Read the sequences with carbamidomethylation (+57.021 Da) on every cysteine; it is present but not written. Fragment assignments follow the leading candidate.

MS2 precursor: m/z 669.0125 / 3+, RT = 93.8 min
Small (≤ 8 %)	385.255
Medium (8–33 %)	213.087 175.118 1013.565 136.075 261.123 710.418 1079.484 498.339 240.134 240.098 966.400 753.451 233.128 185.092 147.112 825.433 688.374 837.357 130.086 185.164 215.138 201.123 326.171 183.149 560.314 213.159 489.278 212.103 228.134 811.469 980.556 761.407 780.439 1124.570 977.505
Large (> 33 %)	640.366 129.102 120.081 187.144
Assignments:
* 175.118 = y1 +R
* 385.255 = y3 +PL
* 498.339 = y4 +I
* 710.418 = y6 +PD
* 811.469 = y7 +T
* 185.092 = b2-H2O
* 120.081 = immonium F
Proposed peptides: {"TTNDISFGTSAVTPDIPLR": "90%"}
Mass error: -0.4 ppm
Share of listed intensity explained: 19%
Source protein: Volume-regulated anion channel subunit LRRC8D (LRRC8D, Q7L1W4)
Residues: 94-112

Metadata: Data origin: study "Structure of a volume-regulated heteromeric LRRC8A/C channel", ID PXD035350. The study covers Homo sapiens and Mus musculus. The proteins were cleaved with trypsin. Acquisition was done on Orbitrap Exploris 480.